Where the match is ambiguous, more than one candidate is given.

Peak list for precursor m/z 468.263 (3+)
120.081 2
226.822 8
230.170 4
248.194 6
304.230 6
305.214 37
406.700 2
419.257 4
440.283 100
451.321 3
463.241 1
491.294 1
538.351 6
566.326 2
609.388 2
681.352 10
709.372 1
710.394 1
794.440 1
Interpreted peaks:
538.351 → y4
710.394 → y6 +GD
491.294 → b1 +[TMTpro]-W
305.214 → whole tag
Interpretation: [TMTpro]-WTTGDLHLR
Confidence in the match: probable
Modified residues: a TMTpro tag on the N-terminus
Explained intensity: 23%
Protein's organism: Bdellovibrio bacteriovorus
Residues the ladder does not order: G4-D5, L6-R9

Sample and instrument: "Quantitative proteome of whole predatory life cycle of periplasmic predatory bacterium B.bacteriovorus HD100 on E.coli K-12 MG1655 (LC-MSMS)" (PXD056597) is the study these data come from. The sample was sourced from Bdellovibrio bacteriovorus HD100. Conditions of this sample: strain: HD100 and K-12 MG1655; material: cell pellet; genotype: wild type; medium: Ca/HEPES buffer. For digestion, trypsin was used. Mass spectrometer used: Orbitrap Fusion Lumos.